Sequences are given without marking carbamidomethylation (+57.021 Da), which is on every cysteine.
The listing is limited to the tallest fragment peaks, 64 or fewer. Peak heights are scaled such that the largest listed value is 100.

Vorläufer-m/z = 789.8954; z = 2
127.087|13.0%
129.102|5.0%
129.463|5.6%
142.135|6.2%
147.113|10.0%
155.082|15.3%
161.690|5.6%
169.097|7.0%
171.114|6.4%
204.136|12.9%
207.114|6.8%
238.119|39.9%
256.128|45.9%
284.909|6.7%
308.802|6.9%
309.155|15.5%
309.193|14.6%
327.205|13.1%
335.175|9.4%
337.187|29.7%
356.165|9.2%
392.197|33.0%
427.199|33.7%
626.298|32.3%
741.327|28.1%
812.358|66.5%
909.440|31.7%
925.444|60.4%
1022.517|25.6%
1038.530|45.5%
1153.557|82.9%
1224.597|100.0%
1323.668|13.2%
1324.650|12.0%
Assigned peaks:
147.113  y1
204.136  y2
335.175  y3
392.197  y4
626.298  y6
741.327  y7
812.358  y8
925.444  y9
1038.530  y10
1153.557  y11
1224.597  y12
1323.668  y13
155.082  b2
256.128  b3
129.102  y1-H2O
238.119  b3-H2O
337.187  b4-H2O
1022.517  b11-H2O
127.087  a2
171.114  int VA
Peptide: GPTVADLLADSFGMGK (99%)
PTMs: none
Theoretical neutral mass: 1577.7759 Da
Intensity explained: 79%
Bonds covered: 13 of 15
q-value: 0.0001
From protein: LOW QUALITY PROTEIN: baculoviral IAP repeat-containing protein 6-like (LOC113492500, A0A7E5VBV7)

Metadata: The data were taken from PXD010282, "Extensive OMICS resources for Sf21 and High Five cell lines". The study covers Spodoptera frugiperda and Trichoplusia ni. Digest: trypsin. These are deconvoluted peaks, so an ion of higher charge, the precursor included, can appear at its 1+ m/z.